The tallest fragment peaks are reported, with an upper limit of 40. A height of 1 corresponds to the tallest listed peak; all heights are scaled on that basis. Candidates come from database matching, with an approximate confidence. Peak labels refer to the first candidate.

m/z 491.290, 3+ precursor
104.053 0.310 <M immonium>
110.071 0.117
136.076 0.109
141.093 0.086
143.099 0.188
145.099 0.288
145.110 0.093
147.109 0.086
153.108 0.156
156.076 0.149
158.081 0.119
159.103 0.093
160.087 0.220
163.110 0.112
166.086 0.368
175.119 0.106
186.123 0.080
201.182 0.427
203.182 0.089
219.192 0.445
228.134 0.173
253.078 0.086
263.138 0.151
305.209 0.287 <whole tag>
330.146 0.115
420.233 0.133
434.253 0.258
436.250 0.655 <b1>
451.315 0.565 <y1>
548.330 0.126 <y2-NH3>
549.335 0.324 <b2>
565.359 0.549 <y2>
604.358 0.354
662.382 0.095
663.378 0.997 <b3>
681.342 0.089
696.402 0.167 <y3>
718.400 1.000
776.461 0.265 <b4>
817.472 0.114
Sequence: (itraq8)-MLNLMNK(itraq8)
How sure: 99%
Close rivals: none found
Elemental formula: C50[13C]14H114N16[15N]2O16S2 | Calculated monoisotopic mass: 1470.8512 Da | Matched intensity: 42% | Protein: Putative ferritin light-chain subunit (C7M84_023354, A0A3R7MQT1) | Residues: 69-75 | Taxon: Penaeus vannamei | Residues the ladder does not order: none

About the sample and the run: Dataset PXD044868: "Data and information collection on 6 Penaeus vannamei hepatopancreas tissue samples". Sample species: Penaeus vannamei. Digestion was done with trypsin. Acquisition instrument: Q Exactive HF.